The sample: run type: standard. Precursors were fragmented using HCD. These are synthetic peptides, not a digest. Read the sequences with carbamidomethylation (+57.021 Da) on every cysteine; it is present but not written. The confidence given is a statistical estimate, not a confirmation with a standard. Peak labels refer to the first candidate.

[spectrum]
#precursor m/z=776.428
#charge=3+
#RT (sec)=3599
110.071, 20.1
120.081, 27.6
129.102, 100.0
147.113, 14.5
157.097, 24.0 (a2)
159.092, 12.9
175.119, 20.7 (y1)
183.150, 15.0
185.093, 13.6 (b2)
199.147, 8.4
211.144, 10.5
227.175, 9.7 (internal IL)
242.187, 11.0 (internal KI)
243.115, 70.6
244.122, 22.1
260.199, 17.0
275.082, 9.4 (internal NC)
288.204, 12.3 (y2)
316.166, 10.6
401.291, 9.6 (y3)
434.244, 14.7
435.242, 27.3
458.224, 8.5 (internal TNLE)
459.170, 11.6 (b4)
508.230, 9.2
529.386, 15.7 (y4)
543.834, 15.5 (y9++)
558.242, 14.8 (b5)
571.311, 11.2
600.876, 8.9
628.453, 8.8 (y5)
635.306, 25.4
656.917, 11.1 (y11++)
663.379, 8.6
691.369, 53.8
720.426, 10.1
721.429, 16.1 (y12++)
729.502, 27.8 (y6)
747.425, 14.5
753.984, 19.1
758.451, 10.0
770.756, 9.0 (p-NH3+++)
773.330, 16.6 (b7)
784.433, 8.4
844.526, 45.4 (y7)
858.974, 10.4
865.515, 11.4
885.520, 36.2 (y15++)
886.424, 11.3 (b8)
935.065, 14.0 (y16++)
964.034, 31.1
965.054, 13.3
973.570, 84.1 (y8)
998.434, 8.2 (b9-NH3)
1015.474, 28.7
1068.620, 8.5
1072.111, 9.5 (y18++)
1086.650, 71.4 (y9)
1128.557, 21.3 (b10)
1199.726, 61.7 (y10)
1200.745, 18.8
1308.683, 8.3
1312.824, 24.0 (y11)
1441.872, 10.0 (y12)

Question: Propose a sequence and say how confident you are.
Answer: {"SPNCVTNLEILLEDTVKILR": "almost certain, 99%"}